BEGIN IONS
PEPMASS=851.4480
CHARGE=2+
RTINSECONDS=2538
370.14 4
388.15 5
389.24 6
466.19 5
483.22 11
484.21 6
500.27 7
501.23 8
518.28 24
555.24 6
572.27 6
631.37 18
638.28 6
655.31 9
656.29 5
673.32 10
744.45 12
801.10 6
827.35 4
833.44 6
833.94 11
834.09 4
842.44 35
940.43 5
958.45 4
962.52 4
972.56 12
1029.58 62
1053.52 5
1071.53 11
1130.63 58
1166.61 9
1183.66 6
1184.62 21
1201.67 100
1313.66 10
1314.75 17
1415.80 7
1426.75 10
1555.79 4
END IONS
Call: NGDTIATGDLLIEIEK (0.99)
Modified residues: none | Mass error: -1.1 ppm | Bonds covered: 12 of 15 | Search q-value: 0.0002 | From protein: Pyruvate carboxylase (pycA, A0A0H3JRU9) | Protein positions: 1132-1147 | Peptide ends: one end was not made by the enzyme | Residues whose order the peaks leave open: N1-D3, D9-L10
Peaks accounted for: 370.14 is b4-H2O+; 388.15 is b4+; 389.24 is y3+; 483.22 is b5-H2O+; 484.21 is b5-NH3+; 500.27 is y4-H2O+; 501.23 is b5+; 518.28 is y4+; 555.24 is b6-NH3+; 572.27 is b6+; 631.37 is y5+; 655.31 is b7-H2O+; 656.29 is b7-NH3+; 673.32 is b7+; 744.45 is y6+; 827.35 is b9-H2O+; 842.44 is precursor-H2O++; 940.43 is b10-H2O+; 958.45 is b10+; 972.56 is y8+; 1029.58 is y9+; 1053.52 is b11-H2O+; 1071.53 is b11+; 1130.63 is y10+; 1166.61 is b12-H2O+; 1183.66 is y11-H2O+; 1184.62 is b12+; 1201.67 is y11+; 1313.66 is b13+; 1314.75 is y12+; 1415.80 is y13+; 1426.75 is b14+; 1555.79 is b15+

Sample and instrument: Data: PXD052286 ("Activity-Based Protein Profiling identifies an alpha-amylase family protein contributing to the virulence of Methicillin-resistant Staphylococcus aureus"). The sample comes from Staphylococcus aureus. Conditions of this sample: strain: USA300 JE2; material: cells; medium: tryptic soy agar with 100 mM MgCl2; time: 24 h growth; extract: streptavidin enrichment of probe-labelled proteins. Protease: trypsin. The measurements used LTQ Orbitrap as the mass spectrometer and CID for fragmentation.